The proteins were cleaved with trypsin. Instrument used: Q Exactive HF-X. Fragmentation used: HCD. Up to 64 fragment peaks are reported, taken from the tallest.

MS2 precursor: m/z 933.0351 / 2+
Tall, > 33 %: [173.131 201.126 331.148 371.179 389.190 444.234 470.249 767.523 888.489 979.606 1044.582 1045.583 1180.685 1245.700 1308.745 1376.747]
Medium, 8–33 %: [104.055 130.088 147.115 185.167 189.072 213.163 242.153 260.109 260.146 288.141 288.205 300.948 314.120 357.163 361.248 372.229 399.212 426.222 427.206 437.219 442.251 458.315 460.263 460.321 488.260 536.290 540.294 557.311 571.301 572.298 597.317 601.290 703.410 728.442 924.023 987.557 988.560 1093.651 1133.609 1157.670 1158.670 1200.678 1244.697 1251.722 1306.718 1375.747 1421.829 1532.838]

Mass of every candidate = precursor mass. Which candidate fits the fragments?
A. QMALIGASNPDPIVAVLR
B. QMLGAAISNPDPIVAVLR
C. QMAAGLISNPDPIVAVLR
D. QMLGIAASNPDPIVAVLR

Answer: A

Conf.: very high
Fragment assignments: 1308.745 (y13), 979.606 (y9), 767.523 (y7), 331.148 (b3), 444.234 (b4), 1180.685 (y11), 427.206 (b4-NH3), 1421.829 (y14), 1093.651 (y10), 260.109 (b2), 924.023 (prec-H2O^2), 426.222 (b4-H2O), 1251.722 (y12), 458.315 (y4), 104.055 (immonium M), 242.153 (int IGA), 540.294 (b5-NH3), 597.317 (b6-NH3), 288.205 (y2), 314.120 (b3-NH3)
Likely interfering peptide: SIMGVMSLGVGQGADVTIK [z=2] - 147.115 (y1), 201.126 (b2), 361.248 (y3), 389.190 (b4), 460.321 (y4), 488.260 (b5), 703.410 (y7), 888.489 (y9), 987.557 (y10), 1044.582 (y11), 1157.670 (y12), 1244.697 (y13), 1375.747 (y14)